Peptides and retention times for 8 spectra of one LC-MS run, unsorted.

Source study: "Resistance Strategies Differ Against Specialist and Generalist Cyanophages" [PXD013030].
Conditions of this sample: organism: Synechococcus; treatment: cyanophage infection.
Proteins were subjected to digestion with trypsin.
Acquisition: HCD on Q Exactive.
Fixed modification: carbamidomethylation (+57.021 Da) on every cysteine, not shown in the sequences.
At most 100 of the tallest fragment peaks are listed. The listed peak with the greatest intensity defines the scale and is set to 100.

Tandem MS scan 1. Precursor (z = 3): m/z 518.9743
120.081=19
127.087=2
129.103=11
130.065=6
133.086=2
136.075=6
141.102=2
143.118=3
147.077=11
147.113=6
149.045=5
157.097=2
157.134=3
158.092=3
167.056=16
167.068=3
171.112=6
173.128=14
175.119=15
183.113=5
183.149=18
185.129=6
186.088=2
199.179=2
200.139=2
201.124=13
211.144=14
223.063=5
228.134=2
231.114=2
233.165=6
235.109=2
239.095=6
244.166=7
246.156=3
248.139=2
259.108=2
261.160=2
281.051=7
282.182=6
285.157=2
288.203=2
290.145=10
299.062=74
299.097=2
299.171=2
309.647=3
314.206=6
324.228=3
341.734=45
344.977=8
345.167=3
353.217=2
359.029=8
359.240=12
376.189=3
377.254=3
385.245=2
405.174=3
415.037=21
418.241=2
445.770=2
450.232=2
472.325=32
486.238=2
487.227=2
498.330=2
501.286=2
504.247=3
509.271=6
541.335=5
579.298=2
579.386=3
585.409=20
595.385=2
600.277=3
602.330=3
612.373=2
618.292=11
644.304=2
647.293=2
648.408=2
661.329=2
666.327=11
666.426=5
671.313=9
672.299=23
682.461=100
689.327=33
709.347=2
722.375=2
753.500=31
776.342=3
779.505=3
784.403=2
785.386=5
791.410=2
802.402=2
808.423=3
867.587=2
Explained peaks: 175.12 y1 +R; 246.16 y2 +A; 359.24 y3 +L; 472.33 y4 +L; 585.41 y5 +L; 682.46 y6 +P; 341.73 y6^2; 753.50 y7 +A; 377.25 y7^2; 405.17 b3 +QFE; 504.25 b4 +V; 618.29 b5 +N; 689.33 b6 +A; 158.09 y1-NH3; 259.11 b2-NH3; 486.24 b4-H2O; 600.28 b5-H2O; 671.31 b6-H2O; 672.30 b6-NH3; 784.40 b7-H2O; 785.39 b7-NH3; 248.14 a2; 661.33 a6; 157.13 internal AL-CO; 183.15 internal PL-CO; 185.13 internal AL; 186.09 internal NA; 211.14 internal PL; 282.18 internal LAP; 285.16 internal VNA; 299.17 internal NAL; 324.23 internal PLL; 353.22 internal ALAP; 376.19 internal FEV; 120.08 imm. F
Best candidate: QFEVNALAPLLLAR (confident, 99%)
Elution time: 224.0 minutes

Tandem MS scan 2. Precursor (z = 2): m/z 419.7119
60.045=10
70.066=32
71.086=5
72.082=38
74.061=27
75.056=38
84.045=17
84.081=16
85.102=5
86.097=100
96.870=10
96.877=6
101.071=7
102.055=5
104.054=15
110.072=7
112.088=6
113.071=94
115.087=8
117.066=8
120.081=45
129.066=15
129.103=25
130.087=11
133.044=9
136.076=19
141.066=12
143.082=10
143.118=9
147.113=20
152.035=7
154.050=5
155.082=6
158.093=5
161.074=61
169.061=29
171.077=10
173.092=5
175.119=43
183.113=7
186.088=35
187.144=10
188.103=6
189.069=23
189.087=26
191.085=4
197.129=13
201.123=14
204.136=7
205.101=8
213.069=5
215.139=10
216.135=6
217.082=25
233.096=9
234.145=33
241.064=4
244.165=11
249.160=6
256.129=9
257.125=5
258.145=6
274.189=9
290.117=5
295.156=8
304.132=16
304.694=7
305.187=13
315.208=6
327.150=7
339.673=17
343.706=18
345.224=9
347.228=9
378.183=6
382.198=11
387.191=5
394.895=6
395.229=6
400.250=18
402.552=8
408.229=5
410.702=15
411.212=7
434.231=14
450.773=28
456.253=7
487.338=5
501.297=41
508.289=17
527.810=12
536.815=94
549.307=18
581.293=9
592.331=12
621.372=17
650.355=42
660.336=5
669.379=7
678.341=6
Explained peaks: 147.11 y1 +K; 234.15 y2 +S; 347.23 y3 +I; 549.31 y5 +MA; 650.36 y6 +T; 189.07 b2 +GM; 290.12 b3 +T; 129.10 y1-H2O; 130.09 y1-NH3; 216.14 y2-H2O; 201.12 y4-NH3^2; 382.20 y7-H2O^2; 161.07 a2; 304.13 internal TMA; 60.05 imm. S; 74.06 imm. T; 84.08 imm. K-NH3; 86.10 imm. L/I; 104.05 imm. M
Best candidate: GMTMAISK (fairly confident, 95%)
Elution time: 78.6 minutes

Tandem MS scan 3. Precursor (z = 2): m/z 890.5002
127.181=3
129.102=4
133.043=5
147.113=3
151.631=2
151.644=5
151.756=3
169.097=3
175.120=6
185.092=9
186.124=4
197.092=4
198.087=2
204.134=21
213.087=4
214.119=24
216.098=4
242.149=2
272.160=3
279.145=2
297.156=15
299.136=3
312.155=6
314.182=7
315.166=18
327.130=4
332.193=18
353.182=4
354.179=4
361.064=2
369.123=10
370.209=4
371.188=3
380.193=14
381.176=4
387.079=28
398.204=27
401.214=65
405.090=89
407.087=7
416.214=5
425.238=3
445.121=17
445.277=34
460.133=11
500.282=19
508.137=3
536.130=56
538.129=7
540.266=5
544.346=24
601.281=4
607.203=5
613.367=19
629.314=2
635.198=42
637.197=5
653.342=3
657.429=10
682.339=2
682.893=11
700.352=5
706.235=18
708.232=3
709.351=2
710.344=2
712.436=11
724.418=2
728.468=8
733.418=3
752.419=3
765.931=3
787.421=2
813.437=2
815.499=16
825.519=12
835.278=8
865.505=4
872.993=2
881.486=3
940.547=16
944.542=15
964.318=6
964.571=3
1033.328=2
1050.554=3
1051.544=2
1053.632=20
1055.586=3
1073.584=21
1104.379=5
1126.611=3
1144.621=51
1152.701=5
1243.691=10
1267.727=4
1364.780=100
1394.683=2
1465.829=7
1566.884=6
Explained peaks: 175.12 y1 +R; 401.21 y3 +PE; 500.28 y4 +V; 613.37 y5 +L; 712.44 y6 +V; 825.52 y7 +L; 940.55 y8 +D; 1053.63 y9 +L; 1152.70 y10 +V; 1267.73 y11 +D; 1364.78 y12 +P; 682.89 y12^2; 1465.83 y13 +T; 733.42 y13^2; 1566.88 y14 +T; 214.12 b2 +VN; 315.17 b3 +T; 416.21 b4 +T; 724.42 y13-H2O^2; 197.09 b2-NH3; 297.16 b3-H2O; 398.20 b4-H2O; 709.35 b7-H2O; 1050.55 b10-H2O; 186.12 a2; 881.49 p-H2O^2; 312.16 internal PDV; 425.24 internal PDVL; 540.27 internal PDVLD
Best candidate: VNTTPDVLDLVLVPER (confident, 99%)
Elution time: 215.8 minutes

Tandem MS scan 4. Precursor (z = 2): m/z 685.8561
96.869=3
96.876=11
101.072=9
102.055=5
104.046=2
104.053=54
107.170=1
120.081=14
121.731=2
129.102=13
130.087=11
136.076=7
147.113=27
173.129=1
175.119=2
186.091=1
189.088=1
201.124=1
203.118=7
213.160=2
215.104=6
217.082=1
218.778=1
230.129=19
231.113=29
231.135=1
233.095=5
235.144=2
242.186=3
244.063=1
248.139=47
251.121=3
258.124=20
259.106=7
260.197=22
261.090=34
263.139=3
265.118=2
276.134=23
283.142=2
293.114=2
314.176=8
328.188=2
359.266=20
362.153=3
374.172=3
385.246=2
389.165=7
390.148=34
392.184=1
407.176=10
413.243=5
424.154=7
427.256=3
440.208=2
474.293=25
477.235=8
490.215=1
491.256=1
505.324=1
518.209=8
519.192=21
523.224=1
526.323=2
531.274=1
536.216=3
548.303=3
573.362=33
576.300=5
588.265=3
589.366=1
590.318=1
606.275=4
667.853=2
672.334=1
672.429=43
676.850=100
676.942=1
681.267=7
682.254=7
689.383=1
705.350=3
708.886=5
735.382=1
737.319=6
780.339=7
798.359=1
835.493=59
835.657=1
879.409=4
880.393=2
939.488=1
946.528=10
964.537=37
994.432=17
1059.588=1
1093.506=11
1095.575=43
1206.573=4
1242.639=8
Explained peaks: 147.11 y1 +K; 260.20 y2 +L; 359.27 y3 +V; 474.29 y4 +D; 573.36 y5 +V; 672.43 y6 +V; 835.49 y7 +Y; 964.54 y8 +E; 1095.58 y9 +M; 1242.64 y10 +F; 276.13 b2 +QF; 407.18 b3 +M; 536.22 b4 +E; 129.10 y1-H2O; 130.09 y1-NH3; 242.19 y2-H2O; 946.53 y8-H2O; 258.12 b2-H2O; 259.11 b2-NH3; 389.17 b3-H2O; 390.15 b3-NH3; 518.21 b4-H2O; 519.19 b4-NH3; 681.27 b5-H2O; 682.25 b5-NH3; 780.34 b6-H2O; 879.41 b7-H2O; 880.39 b7-NH3; 994.43 b8-H2O; 1093.51 b9-H2O; 101.07 a1; 248.14 a2; 676.85 p-H2O^2; 213.16 internal VL; 215.10 internal VD; 233.10 internal ME-CO; 235.14 internal YV-CO; 261.09 internal ME; 263.14 internal YV; 265.12 internal EY-CO; 293.11 internal EY; 328.19 internal DVL; 374.17 internal EYV-H2O; 392.18 internal EYV; 413.24 internal VVDV; 424.15 internal MEY; 427.26 internal VDVL; 477.24 internal YVVD; 523.22 internal MEYV; 102.06 imm. E; 104.05 imm. M; 120.08 imm. F; 136.08 imm. Y
Best candidate: QFMEYVVDVLK (confident, 99%)
Elution time: 209.6 minutes

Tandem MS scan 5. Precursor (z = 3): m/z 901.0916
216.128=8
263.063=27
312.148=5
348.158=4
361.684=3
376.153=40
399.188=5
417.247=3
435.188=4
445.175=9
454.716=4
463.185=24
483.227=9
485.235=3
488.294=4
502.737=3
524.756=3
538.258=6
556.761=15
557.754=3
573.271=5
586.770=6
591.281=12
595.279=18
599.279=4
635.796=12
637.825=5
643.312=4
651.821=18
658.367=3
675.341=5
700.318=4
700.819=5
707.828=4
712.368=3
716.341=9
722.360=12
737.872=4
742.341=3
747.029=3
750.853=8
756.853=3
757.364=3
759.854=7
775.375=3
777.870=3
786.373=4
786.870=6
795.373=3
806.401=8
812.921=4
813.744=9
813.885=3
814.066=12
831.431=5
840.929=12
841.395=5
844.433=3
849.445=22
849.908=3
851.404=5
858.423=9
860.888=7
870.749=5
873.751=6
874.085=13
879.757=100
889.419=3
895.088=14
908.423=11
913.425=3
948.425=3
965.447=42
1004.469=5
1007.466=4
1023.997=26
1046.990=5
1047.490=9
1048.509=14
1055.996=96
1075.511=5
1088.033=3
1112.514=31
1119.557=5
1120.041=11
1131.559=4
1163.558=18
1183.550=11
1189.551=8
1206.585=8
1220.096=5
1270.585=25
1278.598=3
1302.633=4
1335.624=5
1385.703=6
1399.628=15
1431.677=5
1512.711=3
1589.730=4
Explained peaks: 488.29 y4; 722.36 y6 +SM[Oxidation]; 361.68 y6^2; 851.40 y7 +E; 908.42 y8 +G; 454.72 y8^2; 965.45 y9 +G; 483.23 y9^2; 1112.51 y10 +F; 556.76 y10^2; 1183.55 y11 +A; 1270.59 y12 +S; 635.80 y12^2; 1399.63 y13 +E; 700.32 y13^2; 1512.71 y14 +L; 756.85 y14^2; 813.89 y15^2 +N; 913.43 y17^2 +QA; 1007.47 y19^2 +ST; 1056.00 y20^2 +P; 1120.04 y21^2 +K; 1163.56 y22^2 +S; 1220.10 y23^2 +L; 376.15 b3 +M[Oxidation]DL; 463.19 b4 +S; 591.28 b5 +K; 1004.47 b9; 502.74 b9^2; 1075.51 b10 +A; 538.26 b10^2; 1189.55 b11 +N; 595.28 b11^2; 1302.63 b12 +L; 651.82 b12^2; 1431.68 b13 +E; 716.34 b13^2; 759.85 b14^2 +S; 795.37 b15^2 +A; 658.37 y6-CH4SO; 948.43 y9-NH3; 1119.56 y11-CH4SO; 1206.59 y12-CH4SO; 1335.62 y13-CH4SO; 1024.00 y20-CH4SO^2; 1046.99 y20-H2O^2; 1047.49 y20-NH3^2; 1131.56 y22-CH4SO^2; 399.19 b4-CH4SO; 445.18 b4-H2O; 573.27 b5-H2O; 586.77 b11-NH3^2; 643.31 b12-NH3^2; 707.83 b13-NH3^2; 750.85 b14-H2O^2; 786.37 b15-H2O^2; 786.87 b15-NH3^2; 348.16 a3; 435.19 a4; 879.76 p-CH4SO^3; 895.09 p-H2O^3; 485.24 internal PSTQA; 599.28 internal PSTQAN; 700.82 y13^2 iso1
Best candidate: M[Oxidation]DLSKPSTQANLESAFGGESM[Oxidation]ANRK (confident, 99%)
Elution time: 118.1 minutes

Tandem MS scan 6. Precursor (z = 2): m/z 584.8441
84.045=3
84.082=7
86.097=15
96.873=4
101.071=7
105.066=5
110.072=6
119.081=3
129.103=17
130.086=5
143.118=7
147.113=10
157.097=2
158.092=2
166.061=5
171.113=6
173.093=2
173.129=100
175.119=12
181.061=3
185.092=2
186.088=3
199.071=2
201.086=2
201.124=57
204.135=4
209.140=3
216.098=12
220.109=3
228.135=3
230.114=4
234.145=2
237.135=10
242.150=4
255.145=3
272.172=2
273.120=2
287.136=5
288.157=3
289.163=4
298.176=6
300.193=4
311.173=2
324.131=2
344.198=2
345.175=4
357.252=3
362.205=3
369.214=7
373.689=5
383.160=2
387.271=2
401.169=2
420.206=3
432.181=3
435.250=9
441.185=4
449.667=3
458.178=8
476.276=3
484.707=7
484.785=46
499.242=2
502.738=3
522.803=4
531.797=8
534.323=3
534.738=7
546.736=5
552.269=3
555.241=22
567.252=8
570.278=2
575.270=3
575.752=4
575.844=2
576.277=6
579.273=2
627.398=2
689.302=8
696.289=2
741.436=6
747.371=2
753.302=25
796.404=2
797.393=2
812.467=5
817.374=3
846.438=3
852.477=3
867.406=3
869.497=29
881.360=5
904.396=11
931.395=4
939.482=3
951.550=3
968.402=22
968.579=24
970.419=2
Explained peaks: 147.11 y1 +K; 357.25 y3 +PL; 627.40 y5 +NR; 741.44 y6 +N; 812.47 y7 +A; 869.50 y8 +G; 435.25 y8^2; 968.58 y9 +V; 484.79 y9^2; 534.32 y10^2 +V; 201.12 b2 +TV; 300.19 b3 +V; 129.10 y1-H2O; 130.09 y1-NH3; 852.48 y8-NH3; 951.55 y9-NH3; 476.28 y9-NH3^2; 173.13 a2; 575.84 p-H2O^2; 157.10 internal VG; 158.09 internal AN-CO; 186.09 internal AN; 228.14 internal VGA; 84.08 imm. K-NH3; 86.10 imm. L/I
Best candidate: TVVGANNRPLK (confident, 99%)
Elution time: 55.2 minutes

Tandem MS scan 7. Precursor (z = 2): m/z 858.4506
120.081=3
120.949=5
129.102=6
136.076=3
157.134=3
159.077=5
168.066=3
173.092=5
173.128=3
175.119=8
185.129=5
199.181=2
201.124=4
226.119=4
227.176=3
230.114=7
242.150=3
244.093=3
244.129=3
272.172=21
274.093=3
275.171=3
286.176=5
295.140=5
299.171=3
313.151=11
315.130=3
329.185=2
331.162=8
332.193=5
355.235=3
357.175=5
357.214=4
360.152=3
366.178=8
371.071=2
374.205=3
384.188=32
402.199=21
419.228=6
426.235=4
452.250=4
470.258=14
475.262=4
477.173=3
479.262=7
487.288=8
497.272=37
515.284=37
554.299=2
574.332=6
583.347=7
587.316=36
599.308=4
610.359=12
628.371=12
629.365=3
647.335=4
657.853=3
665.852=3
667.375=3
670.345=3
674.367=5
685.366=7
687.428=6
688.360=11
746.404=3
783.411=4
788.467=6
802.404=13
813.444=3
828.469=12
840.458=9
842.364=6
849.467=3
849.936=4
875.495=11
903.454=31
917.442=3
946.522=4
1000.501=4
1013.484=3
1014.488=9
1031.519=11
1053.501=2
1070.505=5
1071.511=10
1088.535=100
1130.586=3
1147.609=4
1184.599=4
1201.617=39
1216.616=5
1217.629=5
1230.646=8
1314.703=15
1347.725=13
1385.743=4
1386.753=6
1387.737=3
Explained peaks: 275.17 y3 +GAK; 332.19 y4 +G; 419.23 y5 +S; 587.32 y7 +PA; 688.36 y8 +T; 802.40 y9 +N; 903.45 y10 +T; 1031.52 y11 +Q; 1088.54 y12 +G; 1201.62 y13 +I; 1314.70 y14 +L; 657.85 y14^2; 1385.74 y15 +A; 159.08 b2 +SA; 230.11 b3 +A; 331.16 b4 +T; 402.20 b5 +A; 515.28 b6 +L; 628.37 b7 +I; 813.44 b9 +GQ; 129.10 y1-H2O; 201.12 y2-NH3; 670.35 y8-H2O; 1014.49 y11-NH3; 1071.51 y12-NH3; 1184.60 y13-NH3; 313.15 b4-H2O; 384.19 b5-H2O; 497.27 b6-H2O; 610.36 b7-H2O; 667.38 b8-H2O; 374.21 a5; 487.29 a6; 849.94 p-NH3^2; 157.13 internal AL-CO; 173.09 internal AT; 185.13 internal AL; 199.18 internal LI-CO; 226.12 internal AAT-H2O; 227.18 internal LI; 244.13 internal AAT; 286.18 internal TAL; 299.17 internal IGQ; 355.24 internal ALIG; 357.18 internal TPAS; 357.21 internal ATAL; 1386.75 y15 iso1
Best candidate: SAATALIGQTNTPASGGAK (confident, 99%)
Elution time: 103.6 minutes

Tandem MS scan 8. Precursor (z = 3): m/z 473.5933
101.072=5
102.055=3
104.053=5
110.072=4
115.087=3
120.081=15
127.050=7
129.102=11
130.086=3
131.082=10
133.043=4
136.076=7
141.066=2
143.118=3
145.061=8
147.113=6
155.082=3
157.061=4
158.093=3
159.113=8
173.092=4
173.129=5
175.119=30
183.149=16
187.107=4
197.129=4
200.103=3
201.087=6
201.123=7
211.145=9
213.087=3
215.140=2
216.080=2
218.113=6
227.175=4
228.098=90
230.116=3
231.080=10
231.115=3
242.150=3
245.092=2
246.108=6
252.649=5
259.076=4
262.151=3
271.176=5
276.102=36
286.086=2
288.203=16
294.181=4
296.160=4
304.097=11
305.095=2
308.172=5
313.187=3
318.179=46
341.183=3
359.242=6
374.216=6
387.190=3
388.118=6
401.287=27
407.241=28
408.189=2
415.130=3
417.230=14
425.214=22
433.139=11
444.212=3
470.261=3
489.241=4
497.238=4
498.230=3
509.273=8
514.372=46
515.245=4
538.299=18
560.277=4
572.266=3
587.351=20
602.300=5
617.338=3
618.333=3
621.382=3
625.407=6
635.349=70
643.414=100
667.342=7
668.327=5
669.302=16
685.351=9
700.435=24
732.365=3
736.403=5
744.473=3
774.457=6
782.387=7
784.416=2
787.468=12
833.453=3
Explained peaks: 175.12 y1 +R; 262.15 y2 +S; 425.21 y3 +Y; 538.30 y4 +L; 635.35 y5 +P; 318.18 y5^2; 242.15 b2 +QI; 313.19 b3 +A; 515.25 b5 +SD; 685.35 b7 +LG; 784.42 b8 +V; 158.09 y1-NH3; 408.19 y3-NH3; 617.34 y5-H2O; 296.16 b3-NH3; 497.24 b5-H2O; 667.34 b7-H2O; 668.33 b7-NH3; 101.07 a1; 387.19 internal IASD; 136.08 imm. Y
Best candidate: QIASDLGVPLYSR (confident, 99%)
Probably co-isolated: HGLVPMLCGSAFK (3+, m/z 472.91): 147.11 y1; 294.18 y2; 308.17 b3; 407.24 b4; 509.27 y5; 669.30 y6; 782.39 y7
Elution time: 150.7 minutes